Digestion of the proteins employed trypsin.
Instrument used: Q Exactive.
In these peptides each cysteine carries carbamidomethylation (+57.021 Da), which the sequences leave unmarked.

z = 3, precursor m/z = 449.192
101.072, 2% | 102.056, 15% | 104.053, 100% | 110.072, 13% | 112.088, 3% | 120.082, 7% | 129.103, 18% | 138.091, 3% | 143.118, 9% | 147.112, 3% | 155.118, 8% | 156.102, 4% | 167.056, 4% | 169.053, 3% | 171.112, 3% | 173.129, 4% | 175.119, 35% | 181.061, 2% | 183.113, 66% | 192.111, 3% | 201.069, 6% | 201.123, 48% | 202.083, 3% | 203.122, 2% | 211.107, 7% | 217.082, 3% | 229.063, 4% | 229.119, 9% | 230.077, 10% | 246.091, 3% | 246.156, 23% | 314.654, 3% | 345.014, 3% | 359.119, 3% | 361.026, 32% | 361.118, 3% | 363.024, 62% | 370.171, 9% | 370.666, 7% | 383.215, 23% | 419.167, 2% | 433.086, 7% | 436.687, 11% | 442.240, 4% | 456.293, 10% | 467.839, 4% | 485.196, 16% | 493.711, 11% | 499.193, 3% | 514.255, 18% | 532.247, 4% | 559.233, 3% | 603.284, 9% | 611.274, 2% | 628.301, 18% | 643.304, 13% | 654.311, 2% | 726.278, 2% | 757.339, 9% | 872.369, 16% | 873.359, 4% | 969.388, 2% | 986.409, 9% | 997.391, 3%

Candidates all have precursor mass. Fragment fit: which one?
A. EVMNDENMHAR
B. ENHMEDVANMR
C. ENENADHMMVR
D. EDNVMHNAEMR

Chosen: A (EVMNDENMHAR). Matching the b and y ions to the spectrum gives 14 for A, 1 for B, 1 for C and 4 for D.

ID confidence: 99%
Peak identities:
104.053	imm. M
201.123	a2
175.119	y1
246.156	y2
383.215	y3
514.255	y4
628.301	y5
485.196	y8-NH3^2+
872.369	y7
102.056	a1
110.072	imm. H
436.687	y7^2+
493.711	y8^2+
230.077	int. ND
757.339	y6
986.409	y8
229.119	b2
370.171	y6-H2O^2+
211.107	b2-H2O
370.666	y6-NH3^2+
112.088	imm. R-NH3
246.091	int. MN
192.111	y3^2+
202.083	int. ND-CO
359.119	int. NDE
559.233	y9^2+
314.654	y5^2+
361.118	int. MND
969.388	y8-NH3
611.274	y5-NH3